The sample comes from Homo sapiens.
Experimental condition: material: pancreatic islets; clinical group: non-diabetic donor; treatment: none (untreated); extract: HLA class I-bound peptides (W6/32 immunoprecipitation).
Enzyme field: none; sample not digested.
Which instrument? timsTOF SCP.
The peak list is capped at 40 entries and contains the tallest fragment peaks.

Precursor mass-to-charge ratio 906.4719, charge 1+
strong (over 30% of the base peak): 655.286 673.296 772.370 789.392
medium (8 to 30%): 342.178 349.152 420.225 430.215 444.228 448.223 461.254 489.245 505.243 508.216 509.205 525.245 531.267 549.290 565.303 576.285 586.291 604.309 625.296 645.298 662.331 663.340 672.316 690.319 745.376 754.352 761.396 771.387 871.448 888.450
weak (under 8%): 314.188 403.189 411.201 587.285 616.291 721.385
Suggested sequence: GQGVFSNVV
Certainty: 99%
Elemental formula: C40H63N11O13 | Cleavages seen: 6 of 8 | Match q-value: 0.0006 | Taxon: Homo sapiens
Annotation: 789.392 [b8], 772.370 [b8-NH3], 673.296 [b7-NH3], 489.245 [b5], 690.319 [b7], 448.223 [internal VFSN], 771.387 [b8-H2O], 576.285 [b6], 565.303 [y5], 888.450 [p-H2O], 349.152 [internal FSN], 761.396 [a8], 461.254 [a5], 672.316 [b7-H2O], 342.178 [b4], 662.331 [a7], 721.385 [y7], 314.188 [a4]